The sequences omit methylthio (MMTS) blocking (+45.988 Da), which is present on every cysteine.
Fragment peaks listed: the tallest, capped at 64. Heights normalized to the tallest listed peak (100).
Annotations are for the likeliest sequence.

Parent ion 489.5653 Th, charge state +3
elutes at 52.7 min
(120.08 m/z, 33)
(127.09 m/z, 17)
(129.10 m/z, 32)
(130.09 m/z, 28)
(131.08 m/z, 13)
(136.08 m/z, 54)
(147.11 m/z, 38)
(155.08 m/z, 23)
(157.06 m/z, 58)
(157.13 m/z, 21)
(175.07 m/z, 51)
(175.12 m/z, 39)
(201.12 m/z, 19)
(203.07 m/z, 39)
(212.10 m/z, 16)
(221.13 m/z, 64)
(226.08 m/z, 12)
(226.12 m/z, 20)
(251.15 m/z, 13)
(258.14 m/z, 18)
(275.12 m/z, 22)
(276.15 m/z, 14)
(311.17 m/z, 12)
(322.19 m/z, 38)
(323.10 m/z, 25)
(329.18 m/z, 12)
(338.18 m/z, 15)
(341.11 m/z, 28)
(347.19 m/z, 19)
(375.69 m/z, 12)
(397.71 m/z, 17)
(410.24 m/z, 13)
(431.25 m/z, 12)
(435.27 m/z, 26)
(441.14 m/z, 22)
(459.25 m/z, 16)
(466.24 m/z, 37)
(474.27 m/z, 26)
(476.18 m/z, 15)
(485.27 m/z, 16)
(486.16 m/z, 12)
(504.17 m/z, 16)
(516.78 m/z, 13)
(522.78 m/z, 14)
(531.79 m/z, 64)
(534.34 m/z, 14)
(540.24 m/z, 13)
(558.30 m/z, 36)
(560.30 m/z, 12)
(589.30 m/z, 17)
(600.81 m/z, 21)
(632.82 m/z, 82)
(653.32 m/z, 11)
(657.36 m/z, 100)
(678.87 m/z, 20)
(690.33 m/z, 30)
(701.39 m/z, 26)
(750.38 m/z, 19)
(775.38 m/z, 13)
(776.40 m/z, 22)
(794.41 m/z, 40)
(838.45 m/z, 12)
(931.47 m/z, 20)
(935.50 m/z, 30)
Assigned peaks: {"175.12": "y1 +R", "322.19": "y2 +F", "435.27": "y3 +L", "534.34": "y4 +V", "474.27": "y7++ +RQE", "531.79": "y8++ +D", "589.30": "y9++ +D", "632.82": "y10++ +S", "690.33": "y11++ +D", "203.07": "b2 +SD", "522.78": "y8-H2O++", "175.07": "a2", "120.08": "immonium F"}
Peptide matches: {"SDSDDRQEVLFR": 0.99}
Modifications: none | Molecular formula: C60H95N19O24 | Calculated mass: 1465.6797 Da | Explained intensity: 29% | Measured neutral mass: 1465.674 Da

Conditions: Species of origin: Marchantia polymorpha. The sample was digested using trypsin. How were the spectra acquired? On Orbitrap Exploris 480, using HCD.